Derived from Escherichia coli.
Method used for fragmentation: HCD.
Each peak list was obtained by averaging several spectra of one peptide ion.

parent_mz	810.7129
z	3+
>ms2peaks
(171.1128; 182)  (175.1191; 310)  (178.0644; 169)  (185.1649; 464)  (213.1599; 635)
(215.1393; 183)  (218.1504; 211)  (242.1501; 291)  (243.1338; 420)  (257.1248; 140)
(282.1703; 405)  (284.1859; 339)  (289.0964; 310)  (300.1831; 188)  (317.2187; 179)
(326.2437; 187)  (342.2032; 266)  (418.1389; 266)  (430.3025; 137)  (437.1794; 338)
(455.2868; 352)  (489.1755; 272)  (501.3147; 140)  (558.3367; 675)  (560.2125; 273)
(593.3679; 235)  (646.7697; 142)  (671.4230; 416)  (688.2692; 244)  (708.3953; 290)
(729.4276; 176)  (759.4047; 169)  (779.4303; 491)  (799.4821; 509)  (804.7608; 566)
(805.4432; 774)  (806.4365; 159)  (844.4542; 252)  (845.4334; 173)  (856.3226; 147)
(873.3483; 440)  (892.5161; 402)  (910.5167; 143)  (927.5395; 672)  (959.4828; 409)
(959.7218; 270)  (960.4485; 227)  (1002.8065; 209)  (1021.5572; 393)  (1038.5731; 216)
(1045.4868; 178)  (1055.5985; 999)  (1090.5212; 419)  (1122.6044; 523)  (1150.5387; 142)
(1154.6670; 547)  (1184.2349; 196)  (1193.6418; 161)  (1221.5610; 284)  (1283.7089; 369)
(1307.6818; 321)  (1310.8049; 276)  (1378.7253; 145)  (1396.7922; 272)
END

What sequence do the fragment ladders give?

The neutral mass calculated from the precursor m/z 810.7129 and charge 3+ is 2429.117 Da.

y-ion ladder, read starting at the C-terminus, from H2O plus a proton (19.018):
y2 218.1504: +199.1326 = a gap consistent with A + K
y3 317.2187: +99.0683 = V
y4 430.3025: +113.0838 = L/I
y5 593.3679: +163.0654 = Y
y6 708.3953: +115.0274 = D
y7 779.4303: +71.0350 = A
y8 892.5161: +113.0858 = L/I
y9 1021.5572: +129.0411 = E
y10 1122.6044: +101.0472 = T
y11 1193.6418: +71.0374 = A
y12 1307.6818: +114.0400 = N
Gap from the last y ion to MH+: 1122.44 = an unassigned stretch

From the N-terminus, the b series, with one proton (1.007) as its origin:
b? 289.0964: +288.0891 = an unassigned stretch
b? 418.1389: +129.0425 = E
b? 489.1755: +71.0366 = A
b? 560.2125: +71.0370 = A
b? 688.2692: +128.0567 = Q
b? 873.3483: +185.0791 = a gap consistent with A + N, or G + Q

b 873.3483 plus y 1307.6818 differs from the neutral mass plus two protons by 250.10 = a gap consistent with S + Y

Together the steps give <gap 288.0891>EAAQ<gap 185.0791><gap 250.10>NATELADYLV<gap 199.1326>, with each open stretch written as its mass. L = Leu or Ile.

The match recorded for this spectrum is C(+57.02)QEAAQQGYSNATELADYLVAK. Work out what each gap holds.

C(+57.02)Q weighs 288.089, for the gap of 288.0891.
QG weighs 185.080, for the gap of 185.0791.
YS weighs 250.095, for the gap of 250.10.
AK weighs 199.132, for the gap of 199.1326.
Whole peptide: calculated 2429.117 Da, measured 2429.117.

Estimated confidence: 99%
Ions assigned: 218.1504 [y2] | 289.0964 [b2] | 317.2187 [y3] | 418.1389 [b3] | 430.3025 [y4] | 489.1755 [b4] | 560.2125 [b5] | 593.3679 [y5] | 688.2692 [b6] | 708.3953 [y6] | 779.4303 [y7] | 856.3226 [b8-17] | 873.3483 [b8] | 892.5161 [y8] | 1021.5572 [y9] | 1122.6044 [y10] | 1193.6418 [y11] | 1307.6818 [y12]